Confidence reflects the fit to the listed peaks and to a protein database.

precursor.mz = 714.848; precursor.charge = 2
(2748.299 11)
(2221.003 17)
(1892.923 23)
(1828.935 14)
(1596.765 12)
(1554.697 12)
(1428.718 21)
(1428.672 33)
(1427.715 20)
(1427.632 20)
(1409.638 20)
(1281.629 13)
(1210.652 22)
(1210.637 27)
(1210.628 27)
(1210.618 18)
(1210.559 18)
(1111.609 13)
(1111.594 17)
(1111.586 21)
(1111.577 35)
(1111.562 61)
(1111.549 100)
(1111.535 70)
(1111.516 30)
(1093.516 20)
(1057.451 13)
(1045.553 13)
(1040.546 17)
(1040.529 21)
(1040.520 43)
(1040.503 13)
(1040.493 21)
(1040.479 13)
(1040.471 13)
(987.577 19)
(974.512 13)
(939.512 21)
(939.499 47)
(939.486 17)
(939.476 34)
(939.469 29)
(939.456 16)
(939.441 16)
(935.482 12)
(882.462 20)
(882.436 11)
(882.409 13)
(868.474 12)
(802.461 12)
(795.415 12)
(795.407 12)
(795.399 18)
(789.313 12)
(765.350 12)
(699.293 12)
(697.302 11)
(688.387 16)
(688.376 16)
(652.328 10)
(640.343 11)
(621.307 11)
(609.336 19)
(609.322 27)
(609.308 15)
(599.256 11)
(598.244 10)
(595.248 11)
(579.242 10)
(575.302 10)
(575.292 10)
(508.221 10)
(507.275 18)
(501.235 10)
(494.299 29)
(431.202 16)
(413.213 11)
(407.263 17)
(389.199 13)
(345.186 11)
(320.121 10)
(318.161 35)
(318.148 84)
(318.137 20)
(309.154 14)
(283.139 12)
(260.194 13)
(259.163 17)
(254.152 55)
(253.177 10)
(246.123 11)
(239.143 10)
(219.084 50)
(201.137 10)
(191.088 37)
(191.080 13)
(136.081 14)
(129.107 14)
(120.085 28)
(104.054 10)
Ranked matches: {"M[+15.9949]AVATGSWDSFLK": "99%"}
PTMs: oxidation on M1 | Elemental formula: C64H97N15O20S | Theoretical neutral mass: 1427.6755 Da | Explained intensity: 26% | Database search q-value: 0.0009 | Neutral mass: 1427.681 Da | Residues whose order the peaks leave open: L12-K13
Labelled peaks: b3 318.148, y10 1111.535, b3-CH4SO 254.152, b2 219.084, a2 191.088, p 1428.672, y4 494.299, y5 609.322, y10-H2O 1093.516, y11 1210.618, y3 407.263, y8 939.456, y12 1281.629, y2 260.194, y9 1040.503, y6 795.407, y7 882.436, imm M 104.054

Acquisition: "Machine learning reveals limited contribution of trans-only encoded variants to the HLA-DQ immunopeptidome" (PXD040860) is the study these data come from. This sample is of Homo sapiens origin. Experimental condition: run type: fraction series; strain: IHW09063; material: HLA-homozygous B lymphoblastoid cells; medium: RPMI with 15% fetal bovine serum and sodium pyruvate; extract: HLA-DQ-bound peptides (SPVL3 antibody affinity eluate); fraction: RP-HPLC fraction 23. The spectra come from peptides that were not subjected to protease digestion. Acquisition was done on TripleTOF 5600.